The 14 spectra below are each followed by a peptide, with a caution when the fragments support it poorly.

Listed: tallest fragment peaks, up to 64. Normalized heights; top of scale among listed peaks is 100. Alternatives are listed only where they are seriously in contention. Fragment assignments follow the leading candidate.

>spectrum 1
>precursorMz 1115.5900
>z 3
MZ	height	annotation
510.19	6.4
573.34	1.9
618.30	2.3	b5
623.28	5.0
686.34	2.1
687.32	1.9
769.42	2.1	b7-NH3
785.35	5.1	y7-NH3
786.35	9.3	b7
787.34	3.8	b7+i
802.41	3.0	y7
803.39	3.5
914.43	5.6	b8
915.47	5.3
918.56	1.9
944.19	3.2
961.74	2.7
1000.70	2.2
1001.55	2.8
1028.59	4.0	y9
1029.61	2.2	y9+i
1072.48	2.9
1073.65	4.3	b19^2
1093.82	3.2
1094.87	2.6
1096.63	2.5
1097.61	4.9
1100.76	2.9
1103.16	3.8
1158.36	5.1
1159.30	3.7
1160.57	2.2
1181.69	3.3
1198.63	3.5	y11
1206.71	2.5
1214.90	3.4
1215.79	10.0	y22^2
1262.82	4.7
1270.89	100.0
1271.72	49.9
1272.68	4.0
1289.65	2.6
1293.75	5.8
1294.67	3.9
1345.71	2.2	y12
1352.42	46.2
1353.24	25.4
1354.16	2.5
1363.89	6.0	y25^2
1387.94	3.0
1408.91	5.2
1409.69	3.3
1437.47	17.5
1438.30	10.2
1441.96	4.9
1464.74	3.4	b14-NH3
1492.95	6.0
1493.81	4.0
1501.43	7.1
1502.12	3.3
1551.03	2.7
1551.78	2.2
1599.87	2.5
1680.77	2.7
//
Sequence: RFQSVPAQPGQTSPLLQYFGILLDQGQLNK via the M+1 peak [80%]

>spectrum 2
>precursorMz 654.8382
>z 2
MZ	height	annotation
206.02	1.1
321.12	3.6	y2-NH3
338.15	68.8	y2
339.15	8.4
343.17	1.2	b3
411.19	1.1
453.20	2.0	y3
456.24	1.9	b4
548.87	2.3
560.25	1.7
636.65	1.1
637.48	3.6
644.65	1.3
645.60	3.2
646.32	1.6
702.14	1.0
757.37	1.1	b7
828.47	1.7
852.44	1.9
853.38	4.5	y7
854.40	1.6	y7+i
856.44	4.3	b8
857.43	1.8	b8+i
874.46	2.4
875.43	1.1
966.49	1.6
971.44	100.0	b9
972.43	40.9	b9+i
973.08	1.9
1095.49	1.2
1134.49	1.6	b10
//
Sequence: GRELPGFVN[+0.9840]YR [99%]
Residues whose order the peaks leave open: G1-E3, P5-F7

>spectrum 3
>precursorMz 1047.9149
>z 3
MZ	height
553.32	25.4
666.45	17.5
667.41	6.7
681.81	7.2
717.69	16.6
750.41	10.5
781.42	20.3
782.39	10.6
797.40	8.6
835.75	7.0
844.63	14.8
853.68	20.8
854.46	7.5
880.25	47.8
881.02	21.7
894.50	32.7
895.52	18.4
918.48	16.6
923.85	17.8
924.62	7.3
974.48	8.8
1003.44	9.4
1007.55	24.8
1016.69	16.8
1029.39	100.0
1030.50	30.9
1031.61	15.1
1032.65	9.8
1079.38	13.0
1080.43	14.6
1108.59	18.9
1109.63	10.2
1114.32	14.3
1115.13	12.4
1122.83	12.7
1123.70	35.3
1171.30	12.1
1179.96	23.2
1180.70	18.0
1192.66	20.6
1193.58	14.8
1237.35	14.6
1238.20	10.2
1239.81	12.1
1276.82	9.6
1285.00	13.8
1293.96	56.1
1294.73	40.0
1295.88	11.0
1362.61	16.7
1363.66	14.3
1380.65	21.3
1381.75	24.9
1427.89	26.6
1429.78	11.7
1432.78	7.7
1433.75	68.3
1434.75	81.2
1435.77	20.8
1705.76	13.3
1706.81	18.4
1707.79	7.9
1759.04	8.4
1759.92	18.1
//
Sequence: unassigned

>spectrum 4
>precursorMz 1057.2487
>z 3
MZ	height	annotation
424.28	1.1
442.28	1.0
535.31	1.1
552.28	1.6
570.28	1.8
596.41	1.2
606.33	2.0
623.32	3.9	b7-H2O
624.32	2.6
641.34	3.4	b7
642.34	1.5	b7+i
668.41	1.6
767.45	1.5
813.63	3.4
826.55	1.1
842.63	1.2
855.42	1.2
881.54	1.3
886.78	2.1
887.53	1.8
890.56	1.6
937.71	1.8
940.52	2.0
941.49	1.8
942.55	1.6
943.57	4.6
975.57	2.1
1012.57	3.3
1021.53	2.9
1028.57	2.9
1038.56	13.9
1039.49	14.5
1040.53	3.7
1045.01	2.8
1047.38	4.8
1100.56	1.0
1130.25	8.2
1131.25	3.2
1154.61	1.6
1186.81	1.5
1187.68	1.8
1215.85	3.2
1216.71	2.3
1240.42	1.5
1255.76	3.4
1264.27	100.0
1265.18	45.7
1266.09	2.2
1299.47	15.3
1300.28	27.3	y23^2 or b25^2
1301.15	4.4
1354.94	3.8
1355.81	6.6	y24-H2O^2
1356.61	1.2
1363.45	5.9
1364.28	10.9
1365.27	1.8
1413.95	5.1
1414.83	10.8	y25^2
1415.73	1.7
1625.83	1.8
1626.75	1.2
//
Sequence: LGGLTQAPGNPVLAVQINQDK[+6.0201]NFAFLEFR[+6.0201] [90%]
Residues whose order the peaks leave open: L1-L4, T5-A7, P8-R29

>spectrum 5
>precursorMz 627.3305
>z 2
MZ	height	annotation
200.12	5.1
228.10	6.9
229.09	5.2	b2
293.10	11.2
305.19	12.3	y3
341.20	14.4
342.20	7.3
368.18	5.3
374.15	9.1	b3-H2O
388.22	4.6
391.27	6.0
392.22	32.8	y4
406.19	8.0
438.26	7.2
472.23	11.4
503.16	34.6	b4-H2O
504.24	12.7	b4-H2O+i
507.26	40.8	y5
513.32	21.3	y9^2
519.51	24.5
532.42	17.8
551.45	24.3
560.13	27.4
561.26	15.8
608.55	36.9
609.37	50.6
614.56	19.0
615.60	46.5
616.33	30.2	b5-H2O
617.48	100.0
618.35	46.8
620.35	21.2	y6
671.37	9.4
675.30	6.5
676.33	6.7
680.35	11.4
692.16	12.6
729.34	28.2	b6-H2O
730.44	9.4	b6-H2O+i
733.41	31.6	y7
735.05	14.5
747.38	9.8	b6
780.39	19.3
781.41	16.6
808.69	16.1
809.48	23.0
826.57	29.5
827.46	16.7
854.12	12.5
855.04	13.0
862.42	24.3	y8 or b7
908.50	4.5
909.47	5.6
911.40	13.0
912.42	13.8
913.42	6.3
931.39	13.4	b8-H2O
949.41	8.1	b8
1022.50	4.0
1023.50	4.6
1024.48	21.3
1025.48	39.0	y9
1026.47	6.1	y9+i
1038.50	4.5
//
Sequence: EVYELLDSPGK[+4.0251] [99%]
Residues whose order the peaks leave open: E1-V2, Y3-E4, P9-K11

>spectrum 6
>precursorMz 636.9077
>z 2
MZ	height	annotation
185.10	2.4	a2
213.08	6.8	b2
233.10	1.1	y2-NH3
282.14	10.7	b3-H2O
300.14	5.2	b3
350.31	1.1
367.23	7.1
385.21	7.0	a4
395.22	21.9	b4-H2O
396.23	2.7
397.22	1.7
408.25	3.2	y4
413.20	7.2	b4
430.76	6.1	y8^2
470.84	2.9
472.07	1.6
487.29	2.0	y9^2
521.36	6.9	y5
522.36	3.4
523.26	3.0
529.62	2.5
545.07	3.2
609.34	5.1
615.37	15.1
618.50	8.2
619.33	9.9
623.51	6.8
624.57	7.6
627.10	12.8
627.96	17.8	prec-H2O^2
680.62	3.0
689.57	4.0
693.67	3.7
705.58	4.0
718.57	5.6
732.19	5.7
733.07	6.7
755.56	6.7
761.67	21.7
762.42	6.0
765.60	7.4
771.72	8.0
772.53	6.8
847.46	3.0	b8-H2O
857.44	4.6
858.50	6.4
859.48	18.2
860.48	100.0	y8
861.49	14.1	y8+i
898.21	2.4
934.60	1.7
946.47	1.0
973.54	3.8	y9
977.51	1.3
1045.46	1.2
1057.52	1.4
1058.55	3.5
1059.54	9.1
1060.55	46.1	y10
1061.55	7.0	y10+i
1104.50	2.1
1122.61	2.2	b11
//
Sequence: LVSIPELLSAVK[+4.0251] [99%]
Residues whose order the peaks leave open: L1-V2, P5-L7, S9-V11

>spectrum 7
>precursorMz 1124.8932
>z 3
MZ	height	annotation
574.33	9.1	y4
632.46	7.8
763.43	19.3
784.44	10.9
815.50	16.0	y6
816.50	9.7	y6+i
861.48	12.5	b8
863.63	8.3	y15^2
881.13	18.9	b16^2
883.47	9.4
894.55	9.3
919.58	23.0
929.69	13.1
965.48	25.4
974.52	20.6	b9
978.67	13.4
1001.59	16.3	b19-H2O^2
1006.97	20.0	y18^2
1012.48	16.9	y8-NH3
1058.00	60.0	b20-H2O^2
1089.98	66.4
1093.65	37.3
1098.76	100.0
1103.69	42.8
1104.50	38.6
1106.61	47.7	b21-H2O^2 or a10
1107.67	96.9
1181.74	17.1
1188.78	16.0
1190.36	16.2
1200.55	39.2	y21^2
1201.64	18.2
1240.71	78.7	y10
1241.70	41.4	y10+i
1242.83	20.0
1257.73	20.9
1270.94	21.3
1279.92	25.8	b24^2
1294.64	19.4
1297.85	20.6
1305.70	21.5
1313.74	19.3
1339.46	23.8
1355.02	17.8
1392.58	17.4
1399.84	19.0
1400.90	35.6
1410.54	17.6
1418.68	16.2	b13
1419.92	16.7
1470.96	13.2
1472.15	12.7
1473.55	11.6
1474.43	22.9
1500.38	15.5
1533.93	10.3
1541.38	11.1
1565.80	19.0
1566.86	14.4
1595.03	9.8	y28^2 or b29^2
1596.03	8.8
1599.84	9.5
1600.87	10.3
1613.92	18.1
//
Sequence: AISC[+57.0215]MGQIIC[+57.0215]NLGDNLGSDLPNTLQIFLER[+10.0083] [90%]
Residues whose order the peaks leave open: A1-I8, C10-L12, D14-N15, G17-L20, P21-L24, Q25-I26, F27-R30

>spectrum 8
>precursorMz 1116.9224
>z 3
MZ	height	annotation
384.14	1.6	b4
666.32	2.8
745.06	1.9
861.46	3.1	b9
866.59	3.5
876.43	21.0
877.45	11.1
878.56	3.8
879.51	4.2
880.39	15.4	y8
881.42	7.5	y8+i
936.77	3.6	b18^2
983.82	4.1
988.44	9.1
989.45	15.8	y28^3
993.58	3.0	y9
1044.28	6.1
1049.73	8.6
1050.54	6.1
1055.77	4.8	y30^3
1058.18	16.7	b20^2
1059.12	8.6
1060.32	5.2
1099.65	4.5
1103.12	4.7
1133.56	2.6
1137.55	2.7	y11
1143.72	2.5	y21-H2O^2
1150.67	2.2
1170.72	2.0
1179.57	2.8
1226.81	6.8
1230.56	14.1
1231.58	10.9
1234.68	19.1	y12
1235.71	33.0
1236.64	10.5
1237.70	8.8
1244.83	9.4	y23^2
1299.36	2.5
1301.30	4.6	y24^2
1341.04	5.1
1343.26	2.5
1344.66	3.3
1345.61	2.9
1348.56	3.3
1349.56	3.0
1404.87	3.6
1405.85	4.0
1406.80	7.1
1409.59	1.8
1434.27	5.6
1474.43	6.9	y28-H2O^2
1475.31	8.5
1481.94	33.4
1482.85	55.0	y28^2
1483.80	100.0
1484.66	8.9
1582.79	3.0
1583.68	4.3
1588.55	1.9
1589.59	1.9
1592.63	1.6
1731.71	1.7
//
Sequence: AIAQPGPILPSHLNSFIDENPSGLPIGEALDR[+10.0083] [90%]
Residues whose order the peaks leave open: A1-I2, A3-Q4, P5-I8, P10-D18, E19-N20, S22-G23, P25-R32

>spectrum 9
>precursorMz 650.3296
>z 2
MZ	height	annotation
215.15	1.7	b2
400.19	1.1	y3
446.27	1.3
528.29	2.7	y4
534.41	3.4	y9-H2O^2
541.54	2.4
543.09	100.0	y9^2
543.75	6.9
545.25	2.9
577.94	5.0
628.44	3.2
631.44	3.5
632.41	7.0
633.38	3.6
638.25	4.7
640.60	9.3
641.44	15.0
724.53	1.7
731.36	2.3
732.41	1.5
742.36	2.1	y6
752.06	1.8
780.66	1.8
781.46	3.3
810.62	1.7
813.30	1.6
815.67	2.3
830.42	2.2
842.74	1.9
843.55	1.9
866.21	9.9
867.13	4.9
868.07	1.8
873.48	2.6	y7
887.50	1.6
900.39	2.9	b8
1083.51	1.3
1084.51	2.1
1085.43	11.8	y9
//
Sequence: ITPDMTLQNMK[+8.0142] [99%]
Residues whose order the peaks leave open: I1-T2, P3-D4, T6-L7, N9-K11

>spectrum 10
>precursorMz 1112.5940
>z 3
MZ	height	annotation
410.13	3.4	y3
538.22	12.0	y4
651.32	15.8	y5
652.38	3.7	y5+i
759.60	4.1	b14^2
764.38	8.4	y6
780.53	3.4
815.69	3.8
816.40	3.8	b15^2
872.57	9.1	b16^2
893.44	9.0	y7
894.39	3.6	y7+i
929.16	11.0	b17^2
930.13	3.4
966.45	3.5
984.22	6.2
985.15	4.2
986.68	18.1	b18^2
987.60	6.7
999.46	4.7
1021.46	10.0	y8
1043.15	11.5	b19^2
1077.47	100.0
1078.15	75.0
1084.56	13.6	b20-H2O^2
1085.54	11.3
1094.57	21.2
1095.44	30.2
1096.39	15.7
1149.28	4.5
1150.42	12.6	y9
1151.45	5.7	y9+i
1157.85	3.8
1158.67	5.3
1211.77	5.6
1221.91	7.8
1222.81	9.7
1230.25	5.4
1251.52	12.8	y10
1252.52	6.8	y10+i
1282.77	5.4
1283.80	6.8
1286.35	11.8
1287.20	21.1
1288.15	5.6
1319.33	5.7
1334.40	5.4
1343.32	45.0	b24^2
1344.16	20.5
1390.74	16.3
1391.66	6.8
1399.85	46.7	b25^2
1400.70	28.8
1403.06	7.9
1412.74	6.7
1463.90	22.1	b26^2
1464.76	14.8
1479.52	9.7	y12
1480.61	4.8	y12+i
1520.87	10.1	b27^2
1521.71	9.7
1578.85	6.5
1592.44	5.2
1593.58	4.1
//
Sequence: APGFALPELEHNLQLLIDLTEQEIIQNDR[+6.0201] [99%]
Residues whose order the peaks leave open: A1-Q14, D28-R29

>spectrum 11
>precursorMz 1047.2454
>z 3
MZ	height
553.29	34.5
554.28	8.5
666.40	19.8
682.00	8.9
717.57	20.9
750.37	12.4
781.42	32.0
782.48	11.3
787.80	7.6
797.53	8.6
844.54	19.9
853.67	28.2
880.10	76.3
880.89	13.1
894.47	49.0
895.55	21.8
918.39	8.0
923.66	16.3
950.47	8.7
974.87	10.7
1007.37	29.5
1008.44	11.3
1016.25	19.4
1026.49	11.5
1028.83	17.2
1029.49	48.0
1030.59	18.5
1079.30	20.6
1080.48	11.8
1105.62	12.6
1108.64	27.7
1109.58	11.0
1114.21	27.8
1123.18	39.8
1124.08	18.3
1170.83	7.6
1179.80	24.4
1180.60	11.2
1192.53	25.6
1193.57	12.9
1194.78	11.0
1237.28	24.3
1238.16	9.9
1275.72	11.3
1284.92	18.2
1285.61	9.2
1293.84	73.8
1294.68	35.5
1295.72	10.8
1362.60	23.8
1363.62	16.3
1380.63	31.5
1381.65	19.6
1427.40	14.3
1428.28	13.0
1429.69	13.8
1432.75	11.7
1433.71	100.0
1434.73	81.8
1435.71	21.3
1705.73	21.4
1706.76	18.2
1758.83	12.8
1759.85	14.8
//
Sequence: unidentified

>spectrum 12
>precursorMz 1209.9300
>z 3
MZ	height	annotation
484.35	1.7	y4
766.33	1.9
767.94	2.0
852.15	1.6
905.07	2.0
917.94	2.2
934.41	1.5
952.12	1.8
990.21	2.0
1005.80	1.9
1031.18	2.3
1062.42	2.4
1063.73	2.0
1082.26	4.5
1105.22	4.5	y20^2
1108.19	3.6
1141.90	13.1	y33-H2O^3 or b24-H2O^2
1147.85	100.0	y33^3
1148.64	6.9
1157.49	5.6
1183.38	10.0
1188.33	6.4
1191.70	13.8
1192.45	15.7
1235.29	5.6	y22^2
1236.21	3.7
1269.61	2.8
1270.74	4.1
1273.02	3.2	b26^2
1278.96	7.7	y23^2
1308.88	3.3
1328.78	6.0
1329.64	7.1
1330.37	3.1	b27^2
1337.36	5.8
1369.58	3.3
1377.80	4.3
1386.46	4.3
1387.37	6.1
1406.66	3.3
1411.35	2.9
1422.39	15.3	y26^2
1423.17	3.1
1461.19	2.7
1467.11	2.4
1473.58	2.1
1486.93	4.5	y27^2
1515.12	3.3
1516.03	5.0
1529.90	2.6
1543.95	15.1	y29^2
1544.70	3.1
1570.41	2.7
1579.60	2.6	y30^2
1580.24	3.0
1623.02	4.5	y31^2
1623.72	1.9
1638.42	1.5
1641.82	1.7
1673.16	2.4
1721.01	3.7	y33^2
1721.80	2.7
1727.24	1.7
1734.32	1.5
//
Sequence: SVPVSAGGEGETSPYSLEASPLGQLMNM[+15.9949]LSHPVIR via the M+1 peak [85%]
Residues whose order the peaks leave open: S1-V2, P3-V4, G10-T12, P14-Y15, S16-M26, M28-H31, P32-R35

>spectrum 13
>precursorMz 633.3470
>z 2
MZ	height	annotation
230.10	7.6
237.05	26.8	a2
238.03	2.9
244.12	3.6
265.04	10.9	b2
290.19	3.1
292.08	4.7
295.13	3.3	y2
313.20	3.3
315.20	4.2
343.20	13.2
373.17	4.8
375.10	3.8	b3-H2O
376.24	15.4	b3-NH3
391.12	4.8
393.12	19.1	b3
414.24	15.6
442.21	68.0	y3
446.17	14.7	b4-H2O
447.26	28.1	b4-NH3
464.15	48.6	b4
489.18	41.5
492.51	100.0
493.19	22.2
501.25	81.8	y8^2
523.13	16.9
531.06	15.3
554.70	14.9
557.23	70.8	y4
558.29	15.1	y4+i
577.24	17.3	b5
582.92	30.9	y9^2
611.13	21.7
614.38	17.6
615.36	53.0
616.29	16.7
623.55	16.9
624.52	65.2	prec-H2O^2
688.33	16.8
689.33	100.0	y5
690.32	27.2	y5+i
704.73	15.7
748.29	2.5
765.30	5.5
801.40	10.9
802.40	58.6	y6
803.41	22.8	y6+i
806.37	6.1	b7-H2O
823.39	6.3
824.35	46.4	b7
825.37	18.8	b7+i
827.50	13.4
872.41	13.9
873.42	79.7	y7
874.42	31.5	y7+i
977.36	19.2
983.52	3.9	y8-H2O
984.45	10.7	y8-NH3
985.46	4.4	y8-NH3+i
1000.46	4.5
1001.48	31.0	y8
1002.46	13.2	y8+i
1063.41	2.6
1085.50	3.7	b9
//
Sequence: TYQAIK[+4.0251]DFNR[+6.0201] [99%]
Residues whose order the peaks leave open: none

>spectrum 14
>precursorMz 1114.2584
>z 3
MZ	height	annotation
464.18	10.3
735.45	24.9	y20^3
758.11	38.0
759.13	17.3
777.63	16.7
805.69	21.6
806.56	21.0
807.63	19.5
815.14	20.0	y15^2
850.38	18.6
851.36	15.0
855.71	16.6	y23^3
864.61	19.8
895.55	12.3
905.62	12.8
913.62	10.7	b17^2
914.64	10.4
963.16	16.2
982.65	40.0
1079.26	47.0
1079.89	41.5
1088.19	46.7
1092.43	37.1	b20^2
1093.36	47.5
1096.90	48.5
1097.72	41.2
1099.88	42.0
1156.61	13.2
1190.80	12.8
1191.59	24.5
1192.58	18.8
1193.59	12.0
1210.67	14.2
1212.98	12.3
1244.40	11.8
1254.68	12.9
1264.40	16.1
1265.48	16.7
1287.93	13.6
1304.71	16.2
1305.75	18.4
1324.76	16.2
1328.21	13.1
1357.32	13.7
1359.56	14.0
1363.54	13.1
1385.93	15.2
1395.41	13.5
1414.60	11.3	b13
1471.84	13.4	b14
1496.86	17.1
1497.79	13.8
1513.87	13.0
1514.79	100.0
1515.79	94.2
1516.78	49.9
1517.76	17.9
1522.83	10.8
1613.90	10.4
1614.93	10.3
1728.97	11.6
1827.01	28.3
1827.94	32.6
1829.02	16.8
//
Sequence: LLSGSTSMTFLNR[+6.0201]GQIIDIESAQISDAGIYK[+6.0201] [35%]

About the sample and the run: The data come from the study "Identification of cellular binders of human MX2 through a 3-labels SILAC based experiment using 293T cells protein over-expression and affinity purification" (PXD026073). Biological source: Homo sapiens. The study searches for cellular proteins that bind the interferon-induced antiviral protein MX2 in human 293T cells. Tagged MX2, MX1, the MX2 R11-13A mutant, GFP or GFP fused to the MX2 amino-terminal domain, or empty vector were over-expressed in cells labelled by 3-plex SILAC, affinity purified, pooled and compared by binding protein ratios. Proteins were subjected to digestion with trypsin. The mass spectrometer was LTQ Orbitrap Velos. Fragment tolerance: 0.5 m/z.